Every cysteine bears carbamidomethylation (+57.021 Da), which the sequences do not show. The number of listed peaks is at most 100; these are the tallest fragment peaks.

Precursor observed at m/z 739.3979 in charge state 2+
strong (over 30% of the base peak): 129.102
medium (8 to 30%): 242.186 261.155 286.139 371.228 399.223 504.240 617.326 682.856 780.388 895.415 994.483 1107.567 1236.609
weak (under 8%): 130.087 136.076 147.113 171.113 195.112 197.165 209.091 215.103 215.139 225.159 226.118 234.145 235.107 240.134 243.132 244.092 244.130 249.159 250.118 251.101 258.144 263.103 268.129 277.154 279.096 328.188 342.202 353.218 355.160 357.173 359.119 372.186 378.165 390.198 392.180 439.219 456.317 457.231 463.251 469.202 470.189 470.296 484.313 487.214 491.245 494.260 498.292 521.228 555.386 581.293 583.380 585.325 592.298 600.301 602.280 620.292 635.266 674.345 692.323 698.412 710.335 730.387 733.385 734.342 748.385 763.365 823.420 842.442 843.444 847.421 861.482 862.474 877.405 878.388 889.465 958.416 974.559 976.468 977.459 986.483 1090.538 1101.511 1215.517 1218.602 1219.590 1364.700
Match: IKELVDYLNENK (almost certain, 99%)
Elemental formula: C66H108N16O22; Monoisotopic mass: 1476.7824 Da; Precursor mass error: -0.8 ppm; Intensity explained: 80%; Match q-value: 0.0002; From protein: Major outer membrane protein OmpA (PBR_1963, D8DWD3); Position in protein: 290-301; Taxon: Segatella baroniae; Stretches of unproven order: none
Assigned peaks: 129.102 -> y1-H2O, 130.087 -> y1-NH3, 136.076 -> immonium Y, 147.113 -> y1, 215.103 -> int. VD, 215.139 -> int. EL-CO, 225.159 -> b2-NH3, 240.134 -> int. KE-H2O, 242.186 -> b2, 243.132 -> int. EL, 244.092 -> int. NE, 244.130 -> y2-NH3, 249.159 -> int. YL-CO, 251.101 -> int. DY-CO, 258.144 -> int. KE, 261.155 -> y2, 277.154 -> int. YL, 279.096 -> int. DY, 328.188 -> int. LVD, 342.202 -> int. ELV, 353.218 -> b3-H2O, 371.228 -> b3, 372.186 -> y3-H2O, 378.165 -> int. VDY, 390.198 -> y3, 392.180 -> int. DYL, 456.317 -> a4, 457.231 -> int. ELVD, 470.296 -> int. KELV, 484.313 -> b4, 487.214 -> y4-NH3, 504.240 -> y4, 555.386 -> a5, 583.380 -> b5, 600.301 -> y5-NH3, 617.326 -> y5, 674.345 -> y11-NH3^2, 682.856 -> y11^2, 698.412 -> b6, 730.387 -> precursor-H2O^2, 763.365 -> y6-NH3, 780.388 -> y6, 877.405 -> y7-H2O, 878.388 -> y7-NH3, 895.415 -> y7, 974.559 -> b8, 976.468 -> y8-H2O, 977.459 -> y8-NH3, 994.483 -> y8, 1090.538 -> y9-NH3, 1107.567 -> y9, 1218.602 -> y10-H2O, 1219.590 -> y10-NH3, 1236.609 -> y10, 1364.700 -> y11

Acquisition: Sample origin: Segatella baroniae B14. The sample: strain: B14; material: cells; medium: M2-B. Peptides were generated by digestion with trypsin. The fragmentation method was HCD, and the measurements were made on Q Exactive HF.